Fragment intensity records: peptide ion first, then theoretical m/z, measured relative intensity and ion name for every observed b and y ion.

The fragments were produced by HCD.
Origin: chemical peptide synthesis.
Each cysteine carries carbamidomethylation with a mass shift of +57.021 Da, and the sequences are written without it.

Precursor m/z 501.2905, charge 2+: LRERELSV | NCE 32
> 118.086 35% y1
> 205.118 100% y2
> 270.192 11% b2
> 278.172 32% b4^2+
> 342.693 73% b5^2+
> 399.235 48% b3
> 442.751 61% b7^2+
> 444.749 22% y7^2+
> 603.346 30% y5
> 732.389 67% y6

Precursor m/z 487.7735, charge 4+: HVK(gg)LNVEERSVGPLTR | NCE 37
> 175.119 17% y1
> 237.135 28% b2
> 243.655 11% y4^2+
> 272.166 2% y5^2+
> 276.167 11% y2
> 296.682 3% b4^2+
> 353.703 2% b5^2+
> 389.251 21% y3
> 443.267 13% y8^2+
> 479.272 7% b3
> 486.303 14% y4
> 507.788 52% y9^2+
> 543.325 28% y5
> 572.309 100% y10^2+
> 592.357 11% b4
> 604.343 3% y15^3+
> 610.331 1% b9^2+
> 621.844 56% y11^2+
> 642.393 6% y6
> 653.847 2% b10^2+
> 678.865 27% y12^2+
> 703.381 2% b11^2+
> 706.399 7% b5
> 729.425 14% y7
> 731.892 4% b12^2+
> 735.407 10% y13^2+
> 805.468 1% b6

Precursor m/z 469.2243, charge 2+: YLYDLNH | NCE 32
> 156.077 91% y1
> 270.120 61% y2
> 277.155 28% b2
> 383.204 33% y3
> 498.231 40% y4
> 555.245 2% b4
> 661.294 100% y5
> 774.378 20% y6

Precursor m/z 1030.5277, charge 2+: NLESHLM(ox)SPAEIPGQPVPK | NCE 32
> 147.113 7% y1
> 228.134 8% b2
> 244.166 100% y2
> 357.177 6% b3
> 440.287 35% y4
> 444.209 4% b4
> 581.268 20% b5
> 613.280 12% b11^2+
> 625.367 4% y6
> 669.822 4% b12^2+
> 694.352 31% b6
> 722.420 72% y7
> 808.927 6% y15^2+
> 835.504 11% y8
> 841.387 18% b7
> 852.443 8% y16^2+
> 928.419 16% b8
> 964.546 3% y9
> 1096.509 3% b10
> 1132.636 24% y11
> 1219.668 15% y12
> 1225.552 32% b11
> 1338.636 55% b12
> 1366.703 10% y13
> 1479.788 5% y14
> 1620.769 12% b15
> 1816.890 6% b17

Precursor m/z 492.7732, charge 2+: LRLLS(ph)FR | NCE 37
> 175.119 100% y1
> 270.192 46% b2
> 322.187 60% y2
> 383.277 17% b3
> 496.361 19% b4

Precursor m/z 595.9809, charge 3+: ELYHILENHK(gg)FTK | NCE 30
> 147.113 90% y1
> 243.134 72% b2
> 248.160 32% y2
> 387.716 36% y5^2+
> 395.229 37% y3
> 444.738 53% y6^2+
> 509.259 18% y7^2+
> 543.256 30% b4
> 565.801 48% y8^2+
> 575.288 25% b9^2+
> 622.343 82% y9^2+
> 637.367 64% y4
> 656.340 28% b5
> 690.873 100% y10^2+
> 772.404 83% y11^2+
> 774.426 34% y5
> 820.415 25% b12^2+
> 888.469 59% y6
> 1017.511 20% y7
> 1130.595 33% y8
> 1243.679 18% y9

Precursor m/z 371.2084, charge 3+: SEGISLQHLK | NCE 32
> 147.113 36% y1
> 217.082 44% b2
> 260.197 27% y2
> 274.103 11% b3
> 319.703 7% y5^2+
> 363.219 23% y6^2+
> 397.256 58% y3
> 419.761 1% y7^2+
> 525.314 27% y4
> 638.398 23% y5
> 725.430 100% y6

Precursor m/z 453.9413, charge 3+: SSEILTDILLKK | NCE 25
> 147.113 8% y1
> 175.071 48% b2
> 251.192 4% y4^2+
> 275.208 10% y2
> 304.114 19% b3
> 307.734 11% y5^2+
> 365.247 5% y6^2+
> 388.292 16% y3
> 415.771 26% y7^2+
> 417.198 11% b4
> 472.313 74% y8^2+
> 501.376 26% y4
> 528.855 71% y9^2+
> 530.282 4% b5
> 593.376 100% y10^2+
> 614.460 13% y5
> 636.892 58% y11^2+
> 729.487 24% y6
> 746.357 4% b7
> 830.535 48% y7
> 943.619 32% y8
> 1056.703 3% y9

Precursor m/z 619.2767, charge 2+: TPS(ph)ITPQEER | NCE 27
> 175.119 13% y1
> 199.108 24% b2
> 304.162 14% y2
> 329.661 6% y5^2+
> 366.106 6% b3
> 433.204 5% y3
> 479.190 5% b4
> 568.753 72% y9^2+
> 580.238 10% b5
> 658.315 100% y5
> 759.363 60% y6
> 872.447 20% y7
> 934.392 4% b8
> 1039.446 19% y8

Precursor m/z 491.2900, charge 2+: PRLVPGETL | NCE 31
> 132.102 25% y1
> 233.150 41% y2
> 233.660 2% b4^2+
> 254.161 7% b2
> 282.187 2% b5^2+
> 310.698 2% b6^2+
> 367.245 6% b3
> 375.219 10% b7^2+
> 425.743 5% b8^2+
> 466.314 69% b4
> 516.266 16% y5
> 563.366 3% b5
> 620.388 24% b6
> 749.430 100% b7
> 850.478 19% b8

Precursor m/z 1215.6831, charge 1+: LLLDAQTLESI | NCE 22
> 227.175 2% b2
> 340.259 1% b3
> 455.286 5% b4
> 526.324 6% b5
> 562.308 4% y5
> 654.382 43% b6
> 690.367 17% y6
> 755.430 68% b7
> 761.404 9% y7
> 868.514 71% b8
> 876.431 5% y8
> 989.515 8% y9
> 997.556 100% b9
> 1084.589 52% b10
> 1102.599 2% y10